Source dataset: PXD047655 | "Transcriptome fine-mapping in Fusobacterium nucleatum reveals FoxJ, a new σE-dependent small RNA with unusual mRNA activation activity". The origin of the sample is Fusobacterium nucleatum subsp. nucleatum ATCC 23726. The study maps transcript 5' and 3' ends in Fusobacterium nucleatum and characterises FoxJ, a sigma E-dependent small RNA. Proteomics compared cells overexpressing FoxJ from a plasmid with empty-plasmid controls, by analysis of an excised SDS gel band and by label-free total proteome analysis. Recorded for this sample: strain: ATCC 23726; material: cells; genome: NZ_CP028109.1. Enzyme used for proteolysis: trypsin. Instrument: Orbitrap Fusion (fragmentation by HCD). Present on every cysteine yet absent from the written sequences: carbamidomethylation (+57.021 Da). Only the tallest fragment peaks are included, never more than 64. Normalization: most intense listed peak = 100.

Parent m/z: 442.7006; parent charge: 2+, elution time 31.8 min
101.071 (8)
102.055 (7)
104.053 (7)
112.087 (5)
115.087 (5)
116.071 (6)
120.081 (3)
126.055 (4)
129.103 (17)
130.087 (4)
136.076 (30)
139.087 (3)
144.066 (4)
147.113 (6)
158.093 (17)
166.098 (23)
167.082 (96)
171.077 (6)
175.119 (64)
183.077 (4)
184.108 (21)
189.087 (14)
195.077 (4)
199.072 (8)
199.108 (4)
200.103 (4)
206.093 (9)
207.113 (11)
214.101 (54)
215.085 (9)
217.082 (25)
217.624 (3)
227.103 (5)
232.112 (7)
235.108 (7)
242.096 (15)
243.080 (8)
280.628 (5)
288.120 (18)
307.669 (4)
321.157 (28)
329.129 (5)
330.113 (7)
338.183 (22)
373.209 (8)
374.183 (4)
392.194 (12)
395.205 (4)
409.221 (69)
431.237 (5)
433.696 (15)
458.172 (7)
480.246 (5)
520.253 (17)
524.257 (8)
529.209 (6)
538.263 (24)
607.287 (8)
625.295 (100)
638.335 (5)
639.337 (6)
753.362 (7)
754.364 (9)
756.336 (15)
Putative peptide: QMSEAYR (high)
Chemical formula: C36H57N11O13S | Monoisotopic mass: 883.3858 Da | Bond coverage: 6 of 6 | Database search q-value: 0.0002 | Taxon: Fusobacterium nucleatum | Order not shown by the fragments: none
Assignments:
a1	101.07
imm E	102.06
imm M	104.05
imm R-NH3	112.09
imm Y	136.08
y1-NH3	158.09
y1	175.12
SE-CO internal	189.09
SE-H2O internal	199.07
AY-CO internal	207.11
SE internal	217.08
a2	232.11
AY internal	235.11
b2-H2O	242.10
b2-NH3	243.08
SEA internal	288.12
y2-NH3	321.16
b3-H2O	329.13
b3-NH3	330.11
y2	338.18
y3-NH3	392.19
y3	409.22
p-H2O²⁺	433.70
b4-H2O	458.17
y4-H2O	520.25
b5-H2O	529.21
y4	538.26
y5-H2O	607.29
y5	625.30
y6	756.34